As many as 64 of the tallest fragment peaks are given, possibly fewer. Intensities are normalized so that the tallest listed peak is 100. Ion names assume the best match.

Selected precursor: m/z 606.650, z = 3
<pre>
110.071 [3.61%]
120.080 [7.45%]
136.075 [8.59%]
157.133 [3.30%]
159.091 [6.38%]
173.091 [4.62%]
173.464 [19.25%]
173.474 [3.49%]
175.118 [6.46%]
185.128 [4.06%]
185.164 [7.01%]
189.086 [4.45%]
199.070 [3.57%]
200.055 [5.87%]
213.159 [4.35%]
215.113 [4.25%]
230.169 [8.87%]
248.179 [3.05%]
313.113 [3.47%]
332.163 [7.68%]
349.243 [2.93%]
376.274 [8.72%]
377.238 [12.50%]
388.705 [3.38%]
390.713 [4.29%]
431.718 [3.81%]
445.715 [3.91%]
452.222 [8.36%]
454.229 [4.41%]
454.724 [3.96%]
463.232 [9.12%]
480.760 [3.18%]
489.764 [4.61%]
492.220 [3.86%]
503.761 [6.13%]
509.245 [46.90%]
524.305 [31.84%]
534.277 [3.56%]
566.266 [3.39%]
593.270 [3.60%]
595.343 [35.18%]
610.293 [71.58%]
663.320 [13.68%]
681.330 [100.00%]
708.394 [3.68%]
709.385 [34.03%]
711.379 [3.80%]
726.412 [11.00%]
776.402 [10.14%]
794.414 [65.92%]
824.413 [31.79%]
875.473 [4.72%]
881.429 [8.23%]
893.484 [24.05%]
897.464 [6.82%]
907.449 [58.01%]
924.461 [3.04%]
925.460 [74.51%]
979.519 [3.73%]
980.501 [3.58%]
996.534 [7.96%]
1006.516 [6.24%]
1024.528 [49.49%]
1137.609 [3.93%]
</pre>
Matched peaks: y7 (681.33), b6 (925.46), y6 (610.29), y8 (794.41), b6-H2O (907.45), b7 (1024.53), y5 (509.25), b3 (595.34), b4 (709.39), b2 (524.31), b5 (824.41), y9 (893.48), y7-H2O (663.32), b1 (377.24), y8-H2O (776.40), tag ion (230.17), Imm-Y (136.08), y4 (452.22), a7 (996.53), y7-H2O^2 (332.16), Imm-F (120.08), internal VL-CO (185.16), a6 (897.46), y1 (175.12), b7-H2O (1006.52), y9-H2O (875.47), internal AT (173.09), internal VL (213.16), y2-NH3 (215.11), internal LA (185.13), b8 (1137.61), y5-NH3 (492.22), y6-NH3 (593.27), y8-H2O^2 (388.71), internal LA-CO (157.13), a1 (349.24)
Best match: (tmt)-FFANN(deam)TVLATGGYGR [high]
Modifications: a TMT 6/10/11-plex tag on the N-terminus and deamidation on N5 | Molecular formula: C80[13C]4H125N20[15N]O24 | Calculated monoisotopic mass: 1816.9311 Da | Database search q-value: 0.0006 | Source protein: Succinate dehydrogenase [ubiquinone] flavoprotein subunit, mitochondrial (CTHT_0057970, G0SCP6) | Residues: 248-262 | Protein's organism: Chaetomium thermophilum | Neutral mass: 1816.928 Da | Order taken from the database: G12-G14

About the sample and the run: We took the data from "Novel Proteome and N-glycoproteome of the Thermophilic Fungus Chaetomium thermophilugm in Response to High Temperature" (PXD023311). The specimen is from Thermochaetoides thermophila. The peptides come from proteins digested with trypsin. Peptides were fragmented with HCD and the spectra were recorded on Q Exactive Plus.